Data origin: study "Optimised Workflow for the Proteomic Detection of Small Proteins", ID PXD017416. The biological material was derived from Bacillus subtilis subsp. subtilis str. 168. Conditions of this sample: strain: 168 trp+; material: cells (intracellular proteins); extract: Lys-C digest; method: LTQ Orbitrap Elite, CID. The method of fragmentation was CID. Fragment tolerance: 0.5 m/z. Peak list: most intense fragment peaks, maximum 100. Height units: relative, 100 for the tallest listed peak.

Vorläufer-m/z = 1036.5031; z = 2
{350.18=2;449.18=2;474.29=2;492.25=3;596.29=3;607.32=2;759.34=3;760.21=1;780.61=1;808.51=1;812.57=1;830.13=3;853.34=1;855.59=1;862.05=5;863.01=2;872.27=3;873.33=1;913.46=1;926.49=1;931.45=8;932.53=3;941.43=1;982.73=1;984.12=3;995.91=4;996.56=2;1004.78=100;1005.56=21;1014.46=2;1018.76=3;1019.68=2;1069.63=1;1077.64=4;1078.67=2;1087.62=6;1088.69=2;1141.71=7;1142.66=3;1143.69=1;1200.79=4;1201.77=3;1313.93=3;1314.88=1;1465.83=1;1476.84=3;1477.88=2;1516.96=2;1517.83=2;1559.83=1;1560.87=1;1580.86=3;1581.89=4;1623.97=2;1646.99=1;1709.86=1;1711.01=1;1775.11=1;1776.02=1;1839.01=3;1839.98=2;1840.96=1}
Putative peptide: [Carbamidomethyl]-YEVM[Oxidation]YIIRPNIDEESK
Conf.: 0.85
Lower-ranked matches: none in contention
Formula: C91H142N22O31S | Error: -0.8 ppm | Protein match: Small ribosomal subunit protein bS6 (rpsF, P21468) | Protein positions: 4-19 | Protein's organism: Bacillus subtilis | Measured neutral mass: 2070.992 Da
Ion assignments:
m/z 492.25: y4
m/z 931.45: y8
m/z 1087.62: y9
m/z 1200.79: y10
m/z 1313.93: y11
m/z 1476.84: y12
m/z 862.05: y14++
m/z 596.29: b4
m/z 759.34: b5
m/z 872.27: b6
m/z 1141.71: b8
m/z 1580.86: b12
m/z 1839.01: b14
m/z 760.21: b5 13C
m/z 873.33: b6 13C
m/z 932.53: y8 13C
m/z 1088.69: y9 13C
m/z 1142.66: b8 13C
m/z 1201.77: y10 13C
m/z 1314.88: y11 13C
m/z 1477.88: y12 13C
m/z 1839.98: b14 13C